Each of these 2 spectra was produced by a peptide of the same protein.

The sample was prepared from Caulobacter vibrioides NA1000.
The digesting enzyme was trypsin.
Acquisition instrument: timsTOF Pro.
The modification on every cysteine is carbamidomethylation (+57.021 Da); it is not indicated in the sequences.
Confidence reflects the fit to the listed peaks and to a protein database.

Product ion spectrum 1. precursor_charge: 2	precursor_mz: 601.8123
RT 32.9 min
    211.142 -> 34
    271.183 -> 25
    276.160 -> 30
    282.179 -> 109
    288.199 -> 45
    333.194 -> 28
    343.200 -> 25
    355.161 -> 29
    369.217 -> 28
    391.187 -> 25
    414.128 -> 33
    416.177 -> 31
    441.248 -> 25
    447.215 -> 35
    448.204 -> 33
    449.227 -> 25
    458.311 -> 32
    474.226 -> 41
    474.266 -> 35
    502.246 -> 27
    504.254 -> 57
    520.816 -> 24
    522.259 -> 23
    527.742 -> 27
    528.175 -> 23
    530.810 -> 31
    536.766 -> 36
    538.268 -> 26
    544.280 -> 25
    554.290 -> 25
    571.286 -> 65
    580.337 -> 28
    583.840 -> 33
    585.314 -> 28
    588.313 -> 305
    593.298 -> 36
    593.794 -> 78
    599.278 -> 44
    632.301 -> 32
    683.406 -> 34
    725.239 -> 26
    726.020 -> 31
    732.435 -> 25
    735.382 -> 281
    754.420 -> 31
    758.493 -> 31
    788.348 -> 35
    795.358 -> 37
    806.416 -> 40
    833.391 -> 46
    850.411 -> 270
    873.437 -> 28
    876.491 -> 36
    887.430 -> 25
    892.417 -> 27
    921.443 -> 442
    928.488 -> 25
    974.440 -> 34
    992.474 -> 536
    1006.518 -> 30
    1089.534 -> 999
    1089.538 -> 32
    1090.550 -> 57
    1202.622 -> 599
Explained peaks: 288.199 -> y(2) +LR, 474.266 -> y(4) +GE, 588.313 -> y(5) +N, 735.382 -> y(6) +F, 850.411 -> y(7) +D, 921.443 -> y(8) +A, 992.474 -> y(9) +A, 1089.534 -> y(10) +P, 211.142 -> b(2) +LP, 282.179 -> b(3) +A, 571.286 -> y(5)-NH3, 833.391 -> y(7)-NH3, 536.766 -> y(10)-NH3²⁺, 593.298 -> precursor-NH3²⁺, 1202.622 -> precursor, 355.161 -> int. PAAD
Rank 1: LPAADFNGELR
Estimated probability: 0.99

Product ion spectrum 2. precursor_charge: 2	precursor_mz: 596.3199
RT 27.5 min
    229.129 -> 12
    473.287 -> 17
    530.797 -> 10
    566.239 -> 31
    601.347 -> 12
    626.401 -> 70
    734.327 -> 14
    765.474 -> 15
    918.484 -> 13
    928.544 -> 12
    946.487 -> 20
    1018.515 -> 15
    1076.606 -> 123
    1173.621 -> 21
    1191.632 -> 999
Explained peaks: 626.401 -> y(6), 473.287 -> y(8)²⁺ +YR, 1076.606 -> y(9) +M, 566.239 -> b(4), 734.327 -> b(6) +PA, 946.487 -> b(8) +IV, 229.129 -> y(2)-NH3, 765.474 -> y(7)-NH3, 928.544 -> y(8)-NH3, 918.484 -> a(8), 1191.632 -> precursor
Rank 1: DMYRPAIVAR
Estimated probability: 0.99

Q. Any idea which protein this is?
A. Alpha2 macroglobulin domain-containing extracellular protein (CCNA_03686, A0A0H3CDR9).